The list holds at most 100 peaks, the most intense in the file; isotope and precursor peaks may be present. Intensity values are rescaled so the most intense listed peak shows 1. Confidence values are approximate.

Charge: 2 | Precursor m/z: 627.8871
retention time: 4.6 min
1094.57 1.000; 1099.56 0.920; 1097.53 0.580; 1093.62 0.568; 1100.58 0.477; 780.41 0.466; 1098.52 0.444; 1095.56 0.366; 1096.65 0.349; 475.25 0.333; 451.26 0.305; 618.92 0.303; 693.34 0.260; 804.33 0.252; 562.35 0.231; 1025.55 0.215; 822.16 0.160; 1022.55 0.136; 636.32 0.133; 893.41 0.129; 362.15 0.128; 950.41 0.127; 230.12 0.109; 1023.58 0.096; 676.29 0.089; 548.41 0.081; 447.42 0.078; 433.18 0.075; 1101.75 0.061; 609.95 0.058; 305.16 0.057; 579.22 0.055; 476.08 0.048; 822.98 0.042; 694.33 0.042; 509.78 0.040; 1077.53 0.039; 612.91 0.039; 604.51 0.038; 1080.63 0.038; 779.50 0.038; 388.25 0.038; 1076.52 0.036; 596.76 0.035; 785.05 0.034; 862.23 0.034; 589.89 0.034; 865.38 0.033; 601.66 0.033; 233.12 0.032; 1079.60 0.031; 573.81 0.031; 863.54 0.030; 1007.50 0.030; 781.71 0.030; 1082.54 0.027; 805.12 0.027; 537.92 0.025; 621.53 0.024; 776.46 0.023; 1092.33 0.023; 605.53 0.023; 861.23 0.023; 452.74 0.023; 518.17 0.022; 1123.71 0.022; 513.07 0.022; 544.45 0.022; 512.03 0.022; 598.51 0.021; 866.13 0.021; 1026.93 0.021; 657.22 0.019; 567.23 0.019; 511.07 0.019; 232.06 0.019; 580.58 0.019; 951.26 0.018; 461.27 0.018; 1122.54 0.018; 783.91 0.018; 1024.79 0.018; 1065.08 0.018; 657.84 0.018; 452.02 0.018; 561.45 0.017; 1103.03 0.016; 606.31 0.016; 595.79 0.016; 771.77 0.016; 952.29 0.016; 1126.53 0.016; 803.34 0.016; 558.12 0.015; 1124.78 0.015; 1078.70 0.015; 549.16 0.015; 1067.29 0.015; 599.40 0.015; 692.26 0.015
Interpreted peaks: 451.26 y1, 579.22 y2, 636.32 y3, 693.34 y4, 780.41 y5, 893.41 y6, 362.15 b1, 475.25 b2, 562.35 b3, 676.29 b5, 804.33 b6, 433.18 y1-H2O, 618.92 precursor-H2O^2, 476.08 b2 M+1, 694.33 y4 M+1
Ranked matches:
  (itraq8)-GLSGGQK(itraq8)	0.99
Mods: an iTRAQ 8-plex tag on the N-terminus and an iTRAQ 8-plex tag on K7 | Intensity explained: 28% | Cleavages seen: 6 of 6 | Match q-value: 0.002 | Precursor neutral mass: 1253.760 Da | Stretches of unproven order: none

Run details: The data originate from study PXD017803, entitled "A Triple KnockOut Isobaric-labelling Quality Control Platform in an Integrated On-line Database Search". The material is from Saccharomyces cerevisiae. Yeast digests labelled with TMTpro following the SL-TMT protocol; analysed on Orbitrap Fusion/Fusion Lumos by real-time search SPS-MS3 or high-resolution MS2. The proteins had been digested by trypsin. Fragmentation mode: CID. Expect fragment mass errors of up to 0.5 m/z.